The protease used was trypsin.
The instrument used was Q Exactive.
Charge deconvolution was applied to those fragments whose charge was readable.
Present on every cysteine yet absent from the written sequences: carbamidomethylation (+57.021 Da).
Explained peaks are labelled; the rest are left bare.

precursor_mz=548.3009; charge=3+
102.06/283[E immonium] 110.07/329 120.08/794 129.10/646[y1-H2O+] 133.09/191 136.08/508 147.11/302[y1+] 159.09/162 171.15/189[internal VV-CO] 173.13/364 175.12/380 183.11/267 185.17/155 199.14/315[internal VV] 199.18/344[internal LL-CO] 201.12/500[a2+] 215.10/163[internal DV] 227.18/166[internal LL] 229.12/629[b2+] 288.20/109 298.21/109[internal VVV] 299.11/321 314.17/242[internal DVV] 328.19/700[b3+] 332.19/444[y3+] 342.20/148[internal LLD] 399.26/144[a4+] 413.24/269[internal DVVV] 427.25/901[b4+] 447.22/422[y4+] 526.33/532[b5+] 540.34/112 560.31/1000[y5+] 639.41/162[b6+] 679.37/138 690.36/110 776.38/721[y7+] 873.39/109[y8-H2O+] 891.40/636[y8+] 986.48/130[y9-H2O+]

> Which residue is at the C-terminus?
Lysine, symbol K.

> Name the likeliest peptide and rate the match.
  LDVVVLLDSELDNAK	99%

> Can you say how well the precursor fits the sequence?
Error -1.0 ppm vs. calculated m/z 548.3014.

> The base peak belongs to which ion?
The ion at m/z 560.31 is y5+, corresponding to the last 5 residues (LDNAK), charge 1+.

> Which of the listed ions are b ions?
b2, b3, b4, b5 and b6.